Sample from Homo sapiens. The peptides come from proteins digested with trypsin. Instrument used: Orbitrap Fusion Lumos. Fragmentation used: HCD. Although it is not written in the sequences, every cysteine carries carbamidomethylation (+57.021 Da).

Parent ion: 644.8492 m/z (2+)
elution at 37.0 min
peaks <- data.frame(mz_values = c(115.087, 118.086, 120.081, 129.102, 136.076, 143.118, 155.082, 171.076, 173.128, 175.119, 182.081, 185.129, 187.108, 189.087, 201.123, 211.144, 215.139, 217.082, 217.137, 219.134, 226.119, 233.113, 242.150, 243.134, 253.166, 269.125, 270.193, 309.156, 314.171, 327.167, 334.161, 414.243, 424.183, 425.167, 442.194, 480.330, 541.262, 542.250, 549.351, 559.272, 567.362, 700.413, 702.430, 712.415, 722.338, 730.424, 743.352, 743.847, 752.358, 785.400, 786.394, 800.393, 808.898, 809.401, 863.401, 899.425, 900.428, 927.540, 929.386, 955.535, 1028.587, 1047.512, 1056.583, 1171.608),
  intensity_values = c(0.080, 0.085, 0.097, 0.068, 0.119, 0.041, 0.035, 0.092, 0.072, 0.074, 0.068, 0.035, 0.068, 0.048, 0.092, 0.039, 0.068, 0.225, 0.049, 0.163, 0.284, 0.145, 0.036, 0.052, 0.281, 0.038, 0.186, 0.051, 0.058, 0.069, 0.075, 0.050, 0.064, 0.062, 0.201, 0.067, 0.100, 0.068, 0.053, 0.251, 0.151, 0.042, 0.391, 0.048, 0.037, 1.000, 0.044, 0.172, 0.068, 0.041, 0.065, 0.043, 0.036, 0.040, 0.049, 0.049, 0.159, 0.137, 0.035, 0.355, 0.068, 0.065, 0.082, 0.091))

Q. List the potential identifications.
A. LRPLSYPQTDV
Confidence: 99%
Lower-ranked matches: none

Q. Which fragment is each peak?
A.
- y1, 118.086
- imm. Y, 136.076
- internal LS-CO, 173.128
- internal TD-CO, 189.087
- internal LS, 201.123
- internal PL, 211.144
- internal TD, 217.082
- internal PQ, 226.119
- y2, 233.113
- b2-NH3, 253.166
- b2, 270.193
- internal PQT-H2O, 309.156
- internal PQT, 327.167
- y3, 334.161
- b7(2+), 414.243
- internal PQTD, 442.194
- b4, 480.330
- y5-H2O, 541.262
- y5-NH3, 542.250
- b5-H2O, 549.351
- y5, 559.272
- b5, 567.362
- a6, 702.430
- b6-H2O, 712.415
- y6, 722.338
- b6, 730.424
- a8, 927.540
- b8, 955.535
- a9, 1028.587
- b9, 1056.583
- b10, 1171.608

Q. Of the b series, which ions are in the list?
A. b2, b4, b5, b6, b7, b8, b9 and b10.